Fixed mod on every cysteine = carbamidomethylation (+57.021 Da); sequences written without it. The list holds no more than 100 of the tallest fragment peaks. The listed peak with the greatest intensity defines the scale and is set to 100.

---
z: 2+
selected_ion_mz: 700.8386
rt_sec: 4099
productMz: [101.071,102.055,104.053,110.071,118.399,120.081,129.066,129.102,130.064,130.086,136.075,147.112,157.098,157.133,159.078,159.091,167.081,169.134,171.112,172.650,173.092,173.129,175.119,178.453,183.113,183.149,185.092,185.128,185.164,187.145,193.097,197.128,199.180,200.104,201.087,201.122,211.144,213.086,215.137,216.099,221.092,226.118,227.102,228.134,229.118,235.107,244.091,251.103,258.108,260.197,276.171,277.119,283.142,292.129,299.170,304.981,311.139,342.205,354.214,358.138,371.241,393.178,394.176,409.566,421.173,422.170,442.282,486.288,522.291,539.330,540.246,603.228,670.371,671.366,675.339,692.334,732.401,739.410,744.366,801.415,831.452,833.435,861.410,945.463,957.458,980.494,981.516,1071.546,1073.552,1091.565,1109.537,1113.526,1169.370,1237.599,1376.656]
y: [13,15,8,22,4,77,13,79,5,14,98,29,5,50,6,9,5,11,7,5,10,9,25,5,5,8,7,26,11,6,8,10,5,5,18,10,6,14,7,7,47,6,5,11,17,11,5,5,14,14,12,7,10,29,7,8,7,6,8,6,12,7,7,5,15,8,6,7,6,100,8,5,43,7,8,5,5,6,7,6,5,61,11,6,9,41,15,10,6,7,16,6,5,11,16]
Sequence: YGAEFYMPAPVR [firm]
Modified residues: none
Theoretical neutral mass: 1399.6595 Da
Explained intensity: 53%
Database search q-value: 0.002
Observed mass: 1399.663 Da
Termini: one end was not made by the enzyme
Annotated peaks:
m/z 101.071: internal GA-CO
m/z 102.055: imm(E)
m/z 104.053: imm(M)
m/z 120.081: imm(F)
m/z 129.066: internal GA
m/z 136.075: imm(Y)
m/z 169.134: internal PV-CO
m/z 173.092: internal AE-CO
m/z 175.119: y1
m/z 193.097: a2
m/z 197.128: internal PV
m/z 201.087: internal AE
m/z 221.092: b2
m/z 258.108: internal GAE
m/z 277.119: internal EF
m/z 283.142: internal FY-CO
m/z 292.129: b3
m/z 311.139: internal FY
m/z 354.214: y3-NH3
m/z 371.241: y3
m/z 393.178: a4
m/z 421.173: b4
m/z 442.282: y4
m/z 539.330: y5
m/z 670.371: y6
m/z 833.435: y7
m/z 980.494: y8
m/z 1109.537: y9
m/z 1237.599: y11

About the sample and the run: Proteolytic enzyme: trypsin. Fragmentation by HCD; spectra measured on Q Exactive HF-X.